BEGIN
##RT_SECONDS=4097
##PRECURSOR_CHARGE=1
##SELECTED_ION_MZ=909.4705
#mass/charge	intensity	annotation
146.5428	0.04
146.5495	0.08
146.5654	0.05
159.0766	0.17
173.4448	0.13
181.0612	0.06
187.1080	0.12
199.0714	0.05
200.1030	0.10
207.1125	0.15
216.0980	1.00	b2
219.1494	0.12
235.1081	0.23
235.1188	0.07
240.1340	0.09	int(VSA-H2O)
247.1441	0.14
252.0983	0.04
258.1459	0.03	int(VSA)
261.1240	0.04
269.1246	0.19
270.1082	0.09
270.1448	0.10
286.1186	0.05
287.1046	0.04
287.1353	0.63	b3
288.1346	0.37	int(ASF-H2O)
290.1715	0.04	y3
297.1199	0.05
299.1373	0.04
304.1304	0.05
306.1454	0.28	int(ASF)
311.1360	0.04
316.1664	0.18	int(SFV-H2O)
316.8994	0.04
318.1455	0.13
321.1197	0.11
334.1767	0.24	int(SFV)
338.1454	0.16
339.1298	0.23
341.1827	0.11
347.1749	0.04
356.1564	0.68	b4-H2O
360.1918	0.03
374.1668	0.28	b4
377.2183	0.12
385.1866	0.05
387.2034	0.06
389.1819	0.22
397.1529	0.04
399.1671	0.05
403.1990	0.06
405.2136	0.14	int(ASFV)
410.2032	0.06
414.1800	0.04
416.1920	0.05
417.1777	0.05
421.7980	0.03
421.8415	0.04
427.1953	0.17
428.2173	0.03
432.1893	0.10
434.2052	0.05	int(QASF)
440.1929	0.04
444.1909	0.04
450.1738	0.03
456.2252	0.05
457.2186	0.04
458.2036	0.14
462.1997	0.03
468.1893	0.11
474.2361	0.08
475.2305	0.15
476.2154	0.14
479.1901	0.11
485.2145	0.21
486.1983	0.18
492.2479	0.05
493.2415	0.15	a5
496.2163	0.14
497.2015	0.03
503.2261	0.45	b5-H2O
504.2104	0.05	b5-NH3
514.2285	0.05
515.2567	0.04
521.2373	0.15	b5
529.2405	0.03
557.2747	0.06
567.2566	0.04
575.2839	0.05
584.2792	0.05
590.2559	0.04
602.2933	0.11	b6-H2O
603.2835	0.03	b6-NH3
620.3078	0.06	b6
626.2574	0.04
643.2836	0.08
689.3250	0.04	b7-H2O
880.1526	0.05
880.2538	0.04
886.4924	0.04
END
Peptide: SQASFVSAL (near certain)
Molecular formula: C40H64N10O14; Theoretical neutral mass: 908.4603 Da; Precursor mass error: +3.2 ppm; Matched intensity: 44%; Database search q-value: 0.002; Protein match: Bridge-like lipid transfer protein family member 1 (BLTP1, Q2LD37); Location: 1461-1469; Observed mass: 908.463 Da

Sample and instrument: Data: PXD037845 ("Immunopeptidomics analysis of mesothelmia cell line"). Sample species: Homo sapiens. No protease digestion was performed before the peptides were measured. Mass spectrometer: Orbitrap Fusion.